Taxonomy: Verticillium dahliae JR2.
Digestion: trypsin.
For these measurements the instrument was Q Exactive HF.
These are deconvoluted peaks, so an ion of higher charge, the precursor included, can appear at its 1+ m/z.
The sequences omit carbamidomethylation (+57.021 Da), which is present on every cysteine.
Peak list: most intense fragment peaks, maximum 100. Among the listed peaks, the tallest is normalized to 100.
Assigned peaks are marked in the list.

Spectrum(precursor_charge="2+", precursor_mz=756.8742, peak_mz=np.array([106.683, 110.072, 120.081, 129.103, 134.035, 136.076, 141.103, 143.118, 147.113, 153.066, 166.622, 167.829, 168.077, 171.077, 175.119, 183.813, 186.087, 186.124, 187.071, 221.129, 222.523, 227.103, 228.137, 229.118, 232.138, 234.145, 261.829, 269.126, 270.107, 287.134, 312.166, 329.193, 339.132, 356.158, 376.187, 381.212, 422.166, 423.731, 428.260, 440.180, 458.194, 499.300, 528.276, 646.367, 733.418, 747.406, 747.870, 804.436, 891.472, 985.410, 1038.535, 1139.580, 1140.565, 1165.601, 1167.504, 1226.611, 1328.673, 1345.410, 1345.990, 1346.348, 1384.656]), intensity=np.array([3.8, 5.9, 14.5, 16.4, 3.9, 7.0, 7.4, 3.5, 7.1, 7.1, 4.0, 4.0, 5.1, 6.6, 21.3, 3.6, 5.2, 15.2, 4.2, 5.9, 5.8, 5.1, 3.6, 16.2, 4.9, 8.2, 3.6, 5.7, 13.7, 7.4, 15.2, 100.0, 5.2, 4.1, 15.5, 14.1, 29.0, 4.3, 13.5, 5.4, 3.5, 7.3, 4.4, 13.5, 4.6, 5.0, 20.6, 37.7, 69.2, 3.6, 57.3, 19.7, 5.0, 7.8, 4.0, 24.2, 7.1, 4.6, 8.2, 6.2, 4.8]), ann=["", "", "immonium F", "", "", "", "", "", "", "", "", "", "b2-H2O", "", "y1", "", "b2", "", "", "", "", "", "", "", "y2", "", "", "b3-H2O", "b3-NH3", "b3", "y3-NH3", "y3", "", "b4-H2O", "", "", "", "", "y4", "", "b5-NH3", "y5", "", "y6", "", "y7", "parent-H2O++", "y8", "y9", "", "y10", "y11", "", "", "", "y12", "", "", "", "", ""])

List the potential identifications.
QGTSTFSGTFAVPGR - 0.99

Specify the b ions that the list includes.
b2 and b3.

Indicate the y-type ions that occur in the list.
y1, y2, y3, y4, y5, y6, y7, y8, y9, y10, y11 and y12.